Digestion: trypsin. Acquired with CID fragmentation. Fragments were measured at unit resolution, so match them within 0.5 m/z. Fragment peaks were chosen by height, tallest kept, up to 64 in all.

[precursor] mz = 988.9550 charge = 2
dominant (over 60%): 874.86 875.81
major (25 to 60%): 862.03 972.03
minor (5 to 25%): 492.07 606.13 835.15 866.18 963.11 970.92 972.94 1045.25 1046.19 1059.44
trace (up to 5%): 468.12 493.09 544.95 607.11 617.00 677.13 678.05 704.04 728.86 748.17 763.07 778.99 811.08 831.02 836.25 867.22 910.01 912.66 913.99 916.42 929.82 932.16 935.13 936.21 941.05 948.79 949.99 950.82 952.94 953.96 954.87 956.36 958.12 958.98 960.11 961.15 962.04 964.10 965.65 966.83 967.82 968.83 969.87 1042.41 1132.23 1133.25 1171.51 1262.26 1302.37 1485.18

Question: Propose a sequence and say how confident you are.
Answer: EVPC[+57.0215]TEESPLSAANPYGR
Conf.: 90%
Runners-up: EVPC[+57.0215]TEESPISAANPYGR, 10%

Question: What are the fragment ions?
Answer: 468.12: b4-H2O, 492.07: y4, 493.09: y4 M+1, 606.13: y5, 677.13: y6, 748.17: y7, 835.15: y8, 836.25: y8 M+1, 874.86: y16^2, 932.16: b8, 1045.25: y10, 1046.19: y10 M+1

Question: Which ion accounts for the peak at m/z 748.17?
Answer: The peak at m/z 748.17 belongs to y7, i.e. the last 7 residues (AANPYGR), charge 1+.

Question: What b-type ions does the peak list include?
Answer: b8.